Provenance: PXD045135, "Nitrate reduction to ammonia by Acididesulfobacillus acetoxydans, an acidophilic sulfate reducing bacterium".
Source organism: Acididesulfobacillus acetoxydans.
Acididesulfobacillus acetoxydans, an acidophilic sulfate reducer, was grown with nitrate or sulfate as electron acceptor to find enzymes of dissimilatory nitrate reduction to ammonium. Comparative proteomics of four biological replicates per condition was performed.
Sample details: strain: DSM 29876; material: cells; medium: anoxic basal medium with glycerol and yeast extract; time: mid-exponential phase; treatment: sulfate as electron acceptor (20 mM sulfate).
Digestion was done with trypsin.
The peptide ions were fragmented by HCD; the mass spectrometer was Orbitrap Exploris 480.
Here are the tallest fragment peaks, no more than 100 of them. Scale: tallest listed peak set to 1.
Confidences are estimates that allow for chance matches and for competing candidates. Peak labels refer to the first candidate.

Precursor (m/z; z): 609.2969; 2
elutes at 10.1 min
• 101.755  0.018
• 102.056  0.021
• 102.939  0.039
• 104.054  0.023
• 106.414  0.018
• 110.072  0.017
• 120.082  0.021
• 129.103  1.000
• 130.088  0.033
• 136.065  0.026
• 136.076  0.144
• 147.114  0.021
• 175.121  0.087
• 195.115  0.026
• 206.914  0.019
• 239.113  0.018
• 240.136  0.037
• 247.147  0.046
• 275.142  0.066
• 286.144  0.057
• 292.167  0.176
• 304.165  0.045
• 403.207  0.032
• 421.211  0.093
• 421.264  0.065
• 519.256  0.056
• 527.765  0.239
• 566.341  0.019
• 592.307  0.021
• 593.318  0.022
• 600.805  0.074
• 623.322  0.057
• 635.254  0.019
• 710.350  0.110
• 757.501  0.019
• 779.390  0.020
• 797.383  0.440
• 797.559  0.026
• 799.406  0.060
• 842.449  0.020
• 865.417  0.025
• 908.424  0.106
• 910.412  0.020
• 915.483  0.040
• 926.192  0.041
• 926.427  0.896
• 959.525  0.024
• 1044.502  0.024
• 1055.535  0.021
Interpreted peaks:
m/z 175.121: y1
m/z 623.322: y5
m/z 710.350: y6
m/z 797.383: y7
m/z 926.427: y8
m/z 527.765: y9++
m/z 292.167: b2
m/z 421.211: b3
m/z 519.256: y4-NH3
m/z 908.424: y8-H2O
m/z 275.142: b2-NH3
m/z 247.147: internal FV
m/z 102.056: imm(E)
m/z 120.082: imm(F)
m/z 136.076: imm(Y)
Matches:
  YKESSSDFVR: firm
Modifications: none; Calculated mass: 1216.5724 Da; Precursor mass error: +5.6 ppm; Intensity explained: 56%; Cleavages seen: 6 of 9; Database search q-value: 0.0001; Protein match: UvrABC system protein A (uvrA, A0A8S0Y1N1); Observed mass: 1216.579 Da